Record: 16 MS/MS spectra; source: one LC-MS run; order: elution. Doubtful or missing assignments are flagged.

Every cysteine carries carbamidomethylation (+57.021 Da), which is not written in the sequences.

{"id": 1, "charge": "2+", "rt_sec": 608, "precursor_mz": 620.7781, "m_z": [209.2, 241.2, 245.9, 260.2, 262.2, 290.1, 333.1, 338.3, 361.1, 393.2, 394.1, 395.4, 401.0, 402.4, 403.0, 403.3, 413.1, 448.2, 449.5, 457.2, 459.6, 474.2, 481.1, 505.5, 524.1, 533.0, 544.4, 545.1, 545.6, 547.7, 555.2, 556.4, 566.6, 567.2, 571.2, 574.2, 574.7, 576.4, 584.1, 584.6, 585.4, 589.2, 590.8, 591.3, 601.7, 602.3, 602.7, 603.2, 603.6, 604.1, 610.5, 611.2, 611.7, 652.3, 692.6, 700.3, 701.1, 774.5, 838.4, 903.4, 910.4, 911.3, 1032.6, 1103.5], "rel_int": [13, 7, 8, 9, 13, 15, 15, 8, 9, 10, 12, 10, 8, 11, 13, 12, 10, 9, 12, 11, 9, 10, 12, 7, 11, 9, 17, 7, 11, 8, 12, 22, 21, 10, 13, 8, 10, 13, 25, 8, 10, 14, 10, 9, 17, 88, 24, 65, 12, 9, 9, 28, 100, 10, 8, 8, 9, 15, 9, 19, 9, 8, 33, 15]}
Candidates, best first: {"HAEEGQADVER": 0.99}
Mods: none | Bond coverage: 7 of 10 | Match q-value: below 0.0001 | Organism: Prymnesium parvum
Marked peaks:
- y3, 403.3
- y5, 589.2
- y7, 774.5
- y8, 903.4
- y9, 1032.6
- y10, 1103.5
- b2, 209.2
- b3, 338.3
- b5, 524.1
- b6, 652.3
- b8, 838.4
- y6-NH3, 700.3
- precursor-H2O^2, 611.7

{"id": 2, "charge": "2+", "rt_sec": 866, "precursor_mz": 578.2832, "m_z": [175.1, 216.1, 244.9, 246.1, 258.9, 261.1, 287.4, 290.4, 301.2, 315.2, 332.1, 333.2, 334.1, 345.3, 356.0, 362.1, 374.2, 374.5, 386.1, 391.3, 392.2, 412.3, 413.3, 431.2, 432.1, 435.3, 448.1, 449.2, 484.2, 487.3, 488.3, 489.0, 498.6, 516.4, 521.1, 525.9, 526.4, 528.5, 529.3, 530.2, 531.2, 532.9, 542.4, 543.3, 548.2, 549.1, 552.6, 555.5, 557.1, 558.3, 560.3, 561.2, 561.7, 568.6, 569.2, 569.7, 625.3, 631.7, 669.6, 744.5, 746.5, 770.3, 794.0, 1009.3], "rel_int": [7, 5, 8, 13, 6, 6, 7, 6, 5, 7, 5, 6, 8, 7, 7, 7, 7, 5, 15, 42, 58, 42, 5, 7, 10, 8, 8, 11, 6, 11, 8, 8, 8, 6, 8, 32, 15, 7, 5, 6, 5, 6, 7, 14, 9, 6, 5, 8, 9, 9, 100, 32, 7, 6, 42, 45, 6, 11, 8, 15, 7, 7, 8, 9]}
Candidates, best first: {"AQDATAADPPAK": 0.99}
Mods: none | Bond coverage: 5 of 11 | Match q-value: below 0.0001 | Organism: Prymnesium parvum
Marked peaks:
- y4, 412.3
- y8, 770.3
- b4, 386.1
- b5, 487.3
- b6, 558.3
- b8, 744.5
- b11, 1009.3
- precursor-H2O^2, 569.7
- y4 iso1, 413.3

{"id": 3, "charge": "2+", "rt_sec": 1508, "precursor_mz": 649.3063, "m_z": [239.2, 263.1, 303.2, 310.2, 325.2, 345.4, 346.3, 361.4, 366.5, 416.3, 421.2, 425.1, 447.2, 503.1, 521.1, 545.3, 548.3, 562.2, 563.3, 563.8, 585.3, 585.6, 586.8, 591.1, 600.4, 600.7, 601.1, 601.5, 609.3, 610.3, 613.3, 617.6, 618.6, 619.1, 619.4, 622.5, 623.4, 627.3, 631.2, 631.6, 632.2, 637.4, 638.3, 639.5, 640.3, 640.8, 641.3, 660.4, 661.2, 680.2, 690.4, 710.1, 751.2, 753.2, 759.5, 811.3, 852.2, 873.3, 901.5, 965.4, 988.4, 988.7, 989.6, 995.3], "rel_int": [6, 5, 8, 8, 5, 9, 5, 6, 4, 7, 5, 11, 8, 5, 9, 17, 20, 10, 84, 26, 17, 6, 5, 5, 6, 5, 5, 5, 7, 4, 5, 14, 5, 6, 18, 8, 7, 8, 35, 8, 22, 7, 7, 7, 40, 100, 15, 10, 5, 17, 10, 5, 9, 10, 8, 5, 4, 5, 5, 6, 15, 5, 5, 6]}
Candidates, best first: {"TAHDNVDELQR": 0.99}
Mods: none | Bond coverage: 9 of 10 | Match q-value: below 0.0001 | Organism: Prymnesium parvum
Marked peaks:
- y2, 303.2
- y3, 416.3
- y4, 545.3
- y5, 660.4
- y6, 759.5
- y7, 873.3
- y8, 988.4
- y9^2, 563.3
- b3, 310.2
- b4, 425.1
- b7, 753.2
- b9, 995.3
- b10^2, 562.2
- b5-H2O, 521.1
- precursor-H2O^2, 640.3

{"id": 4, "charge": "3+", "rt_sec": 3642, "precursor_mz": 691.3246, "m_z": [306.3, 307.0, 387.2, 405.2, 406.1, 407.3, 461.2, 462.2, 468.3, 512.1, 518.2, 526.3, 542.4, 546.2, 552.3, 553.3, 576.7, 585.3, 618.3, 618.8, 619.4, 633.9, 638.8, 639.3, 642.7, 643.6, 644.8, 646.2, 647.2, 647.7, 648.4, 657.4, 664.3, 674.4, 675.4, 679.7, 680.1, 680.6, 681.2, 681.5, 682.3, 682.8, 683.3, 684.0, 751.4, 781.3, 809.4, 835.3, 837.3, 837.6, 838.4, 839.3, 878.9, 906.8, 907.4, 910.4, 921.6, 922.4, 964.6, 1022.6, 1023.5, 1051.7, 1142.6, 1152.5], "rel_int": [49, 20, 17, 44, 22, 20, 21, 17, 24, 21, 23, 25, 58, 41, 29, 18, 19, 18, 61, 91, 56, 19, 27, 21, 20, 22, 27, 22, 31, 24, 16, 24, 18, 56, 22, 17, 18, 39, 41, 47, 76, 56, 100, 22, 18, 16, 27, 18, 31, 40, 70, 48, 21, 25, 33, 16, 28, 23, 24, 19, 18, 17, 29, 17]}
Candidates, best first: {"HANVTDLGLENAGVEM[+15.9949]SGNK": 0.90}
Mods: oxidation on M16 | Bond coverage: 9 of 19 | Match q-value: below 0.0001 | Organism: Prymnesium parvum
Marked peaks:
- y4, 405.2
- y5, 552.3
- y6, 681.5
- y8, 837.6
- y10, 1022.6
- y10^2, 512.1
- y11^2, 576.7
- b7, 751.4
- b9, 921.6
- b9^2, 461.2
- b12^2, 618.8
- b13^2, 647.2
- b18^2, 906.8
- y4-H2O, 387.2
- y6-NH3, 664.3

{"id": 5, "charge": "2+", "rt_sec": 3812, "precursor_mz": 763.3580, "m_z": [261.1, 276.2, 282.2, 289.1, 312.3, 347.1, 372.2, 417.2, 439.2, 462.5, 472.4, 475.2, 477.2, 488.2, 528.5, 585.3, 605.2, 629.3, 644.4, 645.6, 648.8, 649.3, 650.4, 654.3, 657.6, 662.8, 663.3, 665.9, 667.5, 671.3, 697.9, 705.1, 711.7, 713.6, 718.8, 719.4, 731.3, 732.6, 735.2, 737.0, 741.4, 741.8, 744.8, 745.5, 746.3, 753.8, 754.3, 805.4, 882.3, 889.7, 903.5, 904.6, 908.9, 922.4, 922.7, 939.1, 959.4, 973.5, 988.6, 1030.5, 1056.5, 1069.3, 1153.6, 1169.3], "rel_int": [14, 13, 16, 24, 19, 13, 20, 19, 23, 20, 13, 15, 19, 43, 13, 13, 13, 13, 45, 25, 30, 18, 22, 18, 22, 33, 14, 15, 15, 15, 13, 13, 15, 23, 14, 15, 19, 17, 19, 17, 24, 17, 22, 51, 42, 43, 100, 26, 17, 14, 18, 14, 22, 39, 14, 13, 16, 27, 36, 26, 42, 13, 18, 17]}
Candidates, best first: {"LAQSGFYDGGAFHR": 0.90}
Mods: none | Bond coverage: 5 of 13 | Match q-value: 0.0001 | Organism: Prymnesium parvum
Marked peaks:
- y2, 312.3
- y6, 644.4
- y8, 922.4
- y9, 1069.3
- y12^2, 671.3
- b8, 882.3
- b5-H2O, 439.2
- a4, 372.2
- precursor-H2O^2, 754.3

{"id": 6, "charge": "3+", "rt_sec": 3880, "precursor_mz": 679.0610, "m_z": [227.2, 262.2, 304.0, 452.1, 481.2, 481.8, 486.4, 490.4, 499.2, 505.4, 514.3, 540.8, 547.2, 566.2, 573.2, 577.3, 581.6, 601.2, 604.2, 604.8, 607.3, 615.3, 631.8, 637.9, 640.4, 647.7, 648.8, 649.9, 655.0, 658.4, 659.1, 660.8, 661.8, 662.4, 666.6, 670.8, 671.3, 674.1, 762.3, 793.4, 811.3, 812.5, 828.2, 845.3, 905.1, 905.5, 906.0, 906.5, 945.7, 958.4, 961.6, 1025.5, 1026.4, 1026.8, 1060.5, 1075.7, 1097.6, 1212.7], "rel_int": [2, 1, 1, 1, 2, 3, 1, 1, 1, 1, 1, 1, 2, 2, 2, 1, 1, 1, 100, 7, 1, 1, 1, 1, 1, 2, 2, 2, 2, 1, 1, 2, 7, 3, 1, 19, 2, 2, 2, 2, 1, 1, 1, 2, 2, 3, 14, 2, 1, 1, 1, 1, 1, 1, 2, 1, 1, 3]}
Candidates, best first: {"LLPGAGGPVLAKPPPAGGAAPAR": 0.65}
Marked peaks:
- y21^2, 905.5
- b2, 227.2

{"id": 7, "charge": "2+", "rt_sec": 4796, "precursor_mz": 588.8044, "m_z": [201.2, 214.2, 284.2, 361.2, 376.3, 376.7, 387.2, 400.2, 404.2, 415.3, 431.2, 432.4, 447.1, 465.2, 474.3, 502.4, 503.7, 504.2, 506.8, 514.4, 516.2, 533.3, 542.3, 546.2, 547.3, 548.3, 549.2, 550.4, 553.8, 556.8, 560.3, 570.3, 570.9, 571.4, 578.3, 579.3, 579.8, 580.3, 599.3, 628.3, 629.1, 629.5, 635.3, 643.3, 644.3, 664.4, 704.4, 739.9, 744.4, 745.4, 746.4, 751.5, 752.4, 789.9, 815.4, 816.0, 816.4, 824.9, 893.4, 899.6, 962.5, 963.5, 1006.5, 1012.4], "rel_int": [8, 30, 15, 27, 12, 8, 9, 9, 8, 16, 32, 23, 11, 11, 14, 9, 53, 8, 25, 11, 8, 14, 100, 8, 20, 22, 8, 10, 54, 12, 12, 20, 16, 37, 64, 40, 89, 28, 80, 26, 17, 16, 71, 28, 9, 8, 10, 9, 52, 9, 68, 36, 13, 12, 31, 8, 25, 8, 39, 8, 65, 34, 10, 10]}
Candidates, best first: {"GILM[+15.9949]FGPPGSGK": 0.99}
Mods: oxidation on M4 | Bond coverage: 5 of 11 | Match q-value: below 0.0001 | Organism: Prymnesium parvum
Marked peaks:
- y6, 542.3
- y7, 599.3
- y8, 746.4
- y9, 893.4
- y10, 1006.5
- y10^2, 503.7
- b3, 284.2
- b4, 431.2
- b5, 578.3
- b6, 635.3
- b5-H2O, 560.3
- b11-H2O, 1012.4
- a5, 550.4
- a7, 704.4
- precursor-H2O^2, 579.8

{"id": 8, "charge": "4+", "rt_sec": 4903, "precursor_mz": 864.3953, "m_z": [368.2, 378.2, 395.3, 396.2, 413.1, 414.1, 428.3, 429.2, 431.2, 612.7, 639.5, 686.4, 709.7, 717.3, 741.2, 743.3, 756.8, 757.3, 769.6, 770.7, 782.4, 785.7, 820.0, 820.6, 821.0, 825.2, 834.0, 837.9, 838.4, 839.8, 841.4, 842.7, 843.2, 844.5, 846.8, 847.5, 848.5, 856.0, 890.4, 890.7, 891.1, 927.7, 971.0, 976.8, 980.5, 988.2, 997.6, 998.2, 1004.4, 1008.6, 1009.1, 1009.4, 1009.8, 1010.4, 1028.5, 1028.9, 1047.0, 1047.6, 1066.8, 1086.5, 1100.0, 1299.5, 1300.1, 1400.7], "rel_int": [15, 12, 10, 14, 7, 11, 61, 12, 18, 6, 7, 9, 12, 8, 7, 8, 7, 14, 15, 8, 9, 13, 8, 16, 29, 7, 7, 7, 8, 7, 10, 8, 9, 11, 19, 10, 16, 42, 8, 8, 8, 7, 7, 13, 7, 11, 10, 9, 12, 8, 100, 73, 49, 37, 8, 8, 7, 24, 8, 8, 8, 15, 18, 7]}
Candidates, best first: {"ASTGNPQMACDEHPGLM[+15.9949]M[+15.9949]LTTDHALVTDPALK": 0.80, "ASTGNPQM[+15.9949]ACDEHPGLMM[+15.9949]LTTDHALVTDPALK": 0.05}
The fragments leave the site open.
Organism: Prymnesium parvum
Marked peaks, taking the likeliest candidate:
- y4, 428.3
- y7, 743.3
- y9, 927.7
- y19^3, 686.4
- y23^2, 1299.5
- y24^3, 890.4
- y26^3, 976.8
- y27^3, 1009.1
- y28^3, 1047.0
- b5, 431.2
- b16^2, 834.0
- b24^2, 1300.1
- b28^3, 1009.8
- y10-NH3, 1047.6
- b5-H2O, 413.1
- b5-NH3, 414.1
- b9-NH3, 841.4
- y4 iso1, 429.2

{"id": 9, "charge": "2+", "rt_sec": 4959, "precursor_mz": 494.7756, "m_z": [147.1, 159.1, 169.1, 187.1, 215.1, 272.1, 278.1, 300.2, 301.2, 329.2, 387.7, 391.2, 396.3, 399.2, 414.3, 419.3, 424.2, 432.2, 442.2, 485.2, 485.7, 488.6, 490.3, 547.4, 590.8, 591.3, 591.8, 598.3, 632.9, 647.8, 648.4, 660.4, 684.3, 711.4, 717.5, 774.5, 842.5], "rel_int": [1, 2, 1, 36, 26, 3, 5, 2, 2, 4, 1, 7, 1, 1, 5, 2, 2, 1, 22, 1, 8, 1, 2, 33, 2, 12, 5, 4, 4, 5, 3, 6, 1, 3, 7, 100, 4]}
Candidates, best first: {"DVGGIGVLMK": 0.99}
Mods: none | Bond coverage: 8 of 9 | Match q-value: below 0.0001 | Organism: Prymnesium parvum
Marked peaks:
- y1, 147.1
- y2, 278.1
- y3, 391.2
- y4, 490.3
- y5, 547.4
- y6, 660.4
- y7, 717.5
- y8, 774.5
- b2, 215.1
- b3, 272.1
- b4, 329.2
- b5, 442.2
- b7, 598.3
- b8, 711.4
- b9, 842.5
- b5-H2O, 424.2
- a2, 187.1
- a5, 414.3
- precursor-H2O^2, 485.7

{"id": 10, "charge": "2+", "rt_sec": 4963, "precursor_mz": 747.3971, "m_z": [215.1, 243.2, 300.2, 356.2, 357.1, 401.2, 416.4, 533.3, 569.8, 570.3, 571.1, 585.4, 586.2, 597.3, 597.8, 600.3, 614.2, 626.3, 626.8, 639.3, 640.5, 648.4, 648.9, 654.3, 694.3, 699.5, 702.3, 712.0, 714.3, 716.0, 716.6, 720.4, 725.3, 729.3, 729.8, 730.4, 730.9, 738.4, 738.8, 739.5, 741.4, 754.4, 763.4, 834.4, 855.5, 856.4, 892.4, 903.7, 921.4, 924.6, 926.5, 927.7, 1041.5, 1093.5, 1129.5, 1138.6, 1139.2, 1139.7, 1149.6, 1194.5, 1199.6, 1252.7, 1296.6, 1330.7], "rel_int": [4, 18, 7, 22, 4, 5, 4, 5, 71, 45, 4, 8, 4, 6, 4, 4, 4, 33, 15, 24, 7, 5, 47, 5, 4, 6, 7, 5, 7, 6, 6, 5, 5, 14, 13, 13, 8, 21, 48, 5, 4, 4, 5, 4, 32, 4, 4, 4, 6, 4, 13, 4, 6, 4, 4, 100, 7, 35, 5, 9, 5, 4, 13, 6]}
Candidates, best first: {"IEIPDAPDQVAAVR": 0.99}
Mods: none | Bond coverage: 7 of 13 | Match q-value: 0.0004 | Organism: Prymnesium parvum
Marked peaks:
- y4, 416.4
- y8, 855.5
- y9, 926.5
- y10, 1041.5
- y11, 1138.6
- y11^2, 569.8
- y12^2, 626.3
- b2, 243.2
- b3, 356.2
- b6, 639.3
- b11, 1149.6
- y7-NH3, 741.4
- a2, 215.1
- precursor-H2O^2, 738.8
- b3 iso1, 357.1
- b6 iso1, 640.5
- y8 iso1, 856.4
- y9 iso1, 927.7

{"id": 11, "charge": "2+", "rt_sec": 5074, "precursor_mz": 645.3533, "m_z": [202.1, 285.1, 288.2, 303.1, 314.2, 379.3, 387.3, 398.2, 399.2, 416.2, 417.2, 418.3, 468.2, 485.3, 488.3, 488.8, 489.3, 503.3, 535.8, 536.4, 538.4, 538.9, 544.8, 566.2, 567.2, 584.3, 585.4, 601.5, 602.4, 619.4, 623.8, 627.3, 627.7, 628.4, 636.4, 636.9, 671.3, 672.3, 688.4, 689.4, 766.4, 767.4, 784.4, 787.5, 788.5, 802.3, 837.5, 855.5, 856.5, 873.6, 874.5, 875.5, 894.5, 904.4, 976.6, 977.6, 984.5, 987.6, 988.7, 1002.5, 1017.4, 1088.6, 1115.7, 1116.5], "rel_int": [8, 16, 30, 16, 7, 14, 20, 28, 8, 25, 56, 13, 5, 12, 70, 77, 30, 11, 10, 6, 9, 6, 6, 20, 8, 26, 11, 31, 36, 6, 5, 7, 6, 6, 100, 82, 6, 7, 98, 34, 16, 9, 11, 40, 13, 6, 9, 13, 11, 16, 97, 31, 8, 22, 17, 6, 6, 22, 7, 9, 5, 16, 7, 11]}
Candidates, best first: {"SNTLSVSLAEIR": 0.99}
Mods: none | Bond coverage: 10 of 11 | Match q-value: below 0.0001 | Organism: Prymnesium parvum
Marked peaks:
- y2, 288.2
- y3, 417.2
- y4, 488.3
- y5, 601.5
- y6, 688.4
- y7, 787.5
- y8, 874.5
- y9, 987.6
- y10, 1088.6
- y10^2, 544.8
- b2, 202.1
- b3, 303.1
- b4, 416.2
- b5, 503.3
- b6, 602.4
- b8, 802.3
- b9, 873.6
- b10, 1002.5
- b11, 1115.7
- b3-H2O, 285.1
- b4-H2O, 398.2
- b5-H2O, 485.3
- b6-H2O, 584.3
- b7-NH3, 672.3
- b8-H2O, 784.4
- b9-H2O, 855.5
- b10-H2O, 984.5
- precursor-H2O^2, 636.4
- y3 iso1, 418.3
- y7 iso1, 788.5
- y8 iso1, 875.5
- y9 iso1, 988.7

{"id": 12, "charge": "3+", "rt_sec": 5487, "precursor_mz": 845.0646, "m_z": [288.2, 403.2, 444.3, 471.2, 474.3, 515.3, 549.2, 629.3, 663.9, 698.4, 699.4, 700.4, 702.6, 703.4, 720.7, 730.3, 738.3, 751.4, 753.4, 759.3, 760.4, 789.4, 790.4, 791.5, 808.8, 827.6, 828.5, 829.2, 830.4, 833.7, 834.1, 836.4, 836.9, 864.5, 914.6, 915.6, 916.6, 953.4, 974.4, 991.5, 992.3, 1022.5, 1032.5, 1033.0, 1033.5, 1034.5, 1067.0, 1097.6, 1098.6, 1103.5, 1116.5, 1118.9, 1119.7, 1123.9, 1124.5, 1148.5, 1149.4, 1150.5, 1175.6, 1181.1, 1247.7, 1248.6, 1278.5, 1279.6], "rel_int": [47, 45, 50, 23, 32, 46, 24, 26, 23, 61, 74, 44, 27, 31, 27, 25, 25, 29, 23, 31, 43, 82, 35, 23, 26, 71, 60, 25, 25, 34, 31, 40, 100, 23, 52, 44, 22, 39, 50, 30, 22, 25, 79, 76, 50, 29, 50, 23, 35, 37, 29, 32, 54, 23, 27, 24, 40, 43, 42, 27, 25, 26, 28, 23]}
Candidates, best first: {"GGENIGSADKITLEDDESDLADLR": 0.90}
Mods: none | Bond coverage: 10 of 23 | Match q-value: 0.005 | Organism: Prymnesium parvum
Marked peaks:
- y2, 288.2
- y3, 403.2
- y4, 474.3
- y7, 789.4
- y9, 1033.5
- y10, 1148.5
- b5, 471.2
- b13^2, 629.3
- b16^2, 808.8
- b19^2, 974.4
- b22^2, 1123.9
- y7 iso1, 790.4
- y9 iso1, 1034.5

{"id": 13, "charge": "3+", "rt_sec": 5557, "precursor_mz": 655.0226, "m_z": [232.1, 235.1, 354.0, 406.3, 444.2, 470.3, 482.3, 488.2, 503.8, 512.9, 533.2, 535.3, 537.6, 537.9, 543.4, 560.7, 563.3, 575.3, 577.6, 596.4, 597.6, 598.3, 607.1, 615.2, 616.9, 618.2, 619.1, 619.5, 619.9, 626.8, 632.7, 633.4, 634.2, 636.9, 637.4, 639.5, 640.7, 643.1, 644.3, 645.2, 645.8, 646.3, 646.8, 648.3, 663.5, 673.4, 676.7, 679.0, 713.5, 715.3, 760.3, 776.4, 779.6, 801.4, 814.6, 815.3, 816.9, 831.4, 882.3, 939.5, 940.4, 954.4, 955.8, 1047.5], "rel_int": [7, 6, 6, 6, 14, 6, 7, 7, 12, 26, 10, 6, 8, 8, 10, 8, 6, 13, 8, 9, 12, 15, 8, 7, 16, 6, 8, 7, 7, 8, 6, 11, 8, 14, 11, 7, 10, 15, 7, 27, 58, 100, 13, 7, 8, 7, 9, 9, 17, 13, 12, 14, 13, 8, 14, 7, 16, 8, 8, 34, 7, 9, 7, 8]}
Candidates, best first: {"WLQSHDTAPLTGLVLPSK": 0.90}
Mods: none | Bond coverage: 6 of 17 | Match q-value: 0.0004 | Organism: Prymnesium parvum
Marked peaks:
- y4, 444.2
- y5, 543.4
- y7, 713.5
- y8, 814.6
- b8, 939.5
- b8^2, 470.3
- b10^2, 575.3
- b15^2, 816.9
- y6-NH3, 639.5
- b11-H2O^2, 616.9
- y10^2 or y15^3, 512.9
- b8 iso1, 940.4

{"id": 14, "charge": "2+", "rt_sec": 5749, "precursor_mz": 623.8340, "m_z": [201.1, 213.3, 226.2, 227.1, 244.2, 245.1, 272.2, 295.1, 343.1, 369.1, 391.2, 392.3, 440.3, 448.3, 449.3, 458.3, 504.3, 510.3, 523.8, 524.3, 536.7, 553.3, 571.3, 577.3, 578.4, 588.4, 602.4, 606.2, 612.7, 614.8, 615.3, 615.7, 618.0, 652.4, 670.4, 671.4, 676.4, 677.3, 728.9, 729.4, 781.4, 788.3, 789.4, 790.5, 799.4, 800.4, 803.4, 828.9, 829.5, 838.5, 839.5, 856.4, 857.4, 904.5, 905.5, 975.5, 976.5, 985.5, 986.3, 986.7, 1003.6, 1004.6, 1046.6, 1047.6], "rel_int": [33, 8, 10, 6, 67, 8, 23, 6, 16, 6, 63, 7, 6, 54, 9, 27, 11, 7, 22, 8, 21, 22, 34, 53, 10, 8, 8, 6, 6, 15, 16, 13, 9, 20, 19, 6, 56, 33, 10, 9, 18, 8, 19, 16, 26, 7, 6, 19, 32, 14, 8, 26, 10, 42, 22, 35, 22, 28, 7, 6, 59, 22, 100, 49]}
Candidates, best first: {"SIAADLVEGFPK": 0.99}
Mods: none | Bond coverage: 9 of 11 | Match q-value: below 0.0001 | Organism: Prymnesium parvum
Marked peaks:
- y3, 391.2
- y4, 448.3
- y5, 577.3
- y6, 676.4
- y7, 789.4
- y8, 904.5
- y9, 975.5
- y10, 1046.6
- y10^2, 523.8
- b2, 201.1
- b3, 272.2
- b4, 343.1
- b5, 458.3
- b6, 571.3
- b7, 670.4
- b8, 799.4
- b9, 856.4
- b10, 1003.6
- y2-H2O, 226.2
- b5-H2O, 440.3
- b6-H2O, 553.3
- b7-H2O, 652.4
- b8-H2O, 781.4
- b9-H2O, 838.5
- b10-H2O, 985.5
- y2 or a3, 244.2
- precursor-H2O^2, 614.8
- y3 iso1, 392.3
- y4 iso1, 449.3
- y5 iso1, 578.4
- b7 iso1, 671.4
- b8 iso1, 800.4
- b9-H2O iso1, 839.5
- b9 iso1, 857.4
- y8 iso1, 905.5
- y9 iso1, 976.5
- b10-H2O iso1, 986.3
- b10 iso1, 1004.6
- y10 iso1, 1047.6

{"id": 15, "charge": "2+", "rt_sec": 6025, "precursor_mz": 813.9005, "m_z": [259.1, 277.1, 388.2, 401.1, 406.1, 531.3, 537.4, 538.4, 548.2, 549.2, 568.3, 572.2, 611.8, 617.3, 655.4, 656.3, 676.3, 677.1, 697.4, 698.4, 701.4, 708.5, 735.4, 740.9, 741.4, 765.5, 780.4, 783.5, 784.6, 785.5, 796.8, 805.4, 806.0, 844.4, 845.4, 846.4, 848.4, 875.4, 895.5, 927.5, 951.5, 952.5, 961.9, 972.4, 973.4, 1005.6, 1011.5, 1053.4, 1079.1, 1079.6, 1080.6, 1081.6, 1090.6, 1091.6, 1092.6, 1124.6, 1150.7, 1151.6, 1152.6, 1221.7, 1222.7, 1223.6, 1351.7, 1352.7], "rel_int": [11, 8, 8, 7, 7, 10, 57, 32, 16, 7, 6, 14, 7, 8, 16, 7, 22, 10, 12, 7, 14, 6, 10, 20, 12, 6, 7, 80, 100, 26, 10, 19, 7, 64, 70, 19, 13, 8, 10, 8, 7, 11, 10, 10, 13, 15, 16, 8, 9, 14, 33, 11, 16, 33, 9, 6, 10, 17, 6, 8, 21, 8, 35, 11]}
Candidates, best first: {"LPLSMLQPAQAAEEE": 0.99}
Mods: none | Bond coverage: 7 of 14 | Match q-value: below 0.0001 | Organism: Prymnesium parvum
Marked peaks:
- y2, 277.1
- y3, 406.1
- y5, 548.2
- y6, 676.3
- y8, 844.4
- y9, 972.4
- b6, 655.4
- b7, 783.5
- b9, 951.5
- b10, 1079.6
- b11, 1150.7
- b12, 1221.7
- y2-H2O, 259.1
- y3-H2O, 388.2
- b7-H2O, 765.5
- y5 iso1, 549.2
- b6 iso1, 656.3

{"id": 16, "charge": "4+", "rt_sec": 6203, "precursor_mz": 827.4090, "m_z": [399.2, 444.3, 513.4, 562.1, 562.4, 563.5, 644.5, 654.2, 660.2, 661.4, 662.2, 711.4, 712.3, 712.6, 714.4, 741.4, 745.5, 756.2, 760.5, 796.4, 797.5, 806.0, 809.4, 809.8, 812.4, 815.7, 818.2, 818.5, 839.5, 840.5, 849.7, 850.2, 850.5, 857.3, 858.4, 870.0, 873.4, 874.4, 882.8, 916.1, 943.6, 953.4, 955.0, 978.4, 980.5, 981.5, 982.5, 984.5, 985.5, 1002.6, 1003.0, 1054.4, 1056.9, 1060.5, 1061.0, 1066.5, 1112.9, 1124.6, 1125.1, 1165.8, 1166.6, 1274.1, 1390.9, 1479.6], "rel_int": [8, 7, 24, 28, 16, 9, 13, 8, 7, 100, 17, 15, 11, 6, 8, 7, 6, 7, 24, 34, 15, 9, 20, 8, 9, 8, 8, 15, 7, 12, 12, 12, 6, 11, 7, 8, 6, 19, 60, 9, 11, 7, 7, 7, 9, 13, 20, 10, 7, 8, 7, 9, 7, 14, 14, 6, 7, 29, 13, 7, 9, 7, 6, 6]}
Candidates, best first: {"LNEQQVQLLQQVMSEHDVGAGQNVVTQGEK": 0.99}
Mods: none | Bond coverage: 11 of 29 | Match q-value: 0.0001 | Organism: Prymnesium parvum
Marked peaks:
- y5, 562.1
- y6, 661.4
- y7, 760.5
- y8, 874.4
- y9, 1002.6
- y18^2, 943.6
- y20^2, 1056.9
- b7, 840.5
- b9, 1066.5
- b18^2, 1061.0
- b20^2, 1124.6
- b23^2, 1274.1
- y4-NH3, 444.3
- a7, 812.4
- y6 iso1, 662.2

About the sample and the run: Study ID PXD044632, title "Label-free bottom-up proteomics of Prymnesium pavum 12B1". Species sampled: Prymnesium parvum. Sample details: strain: 12B1; material: lyophilized cell pellet; extract: tryptic peptides (urea/SDS lysate). Proteins were cut into peptides with trypsin. Fragment spectra were generated by CID and measured on Orbitrap Fusion. MS2 resolution: low (0.5 m/z tolerance).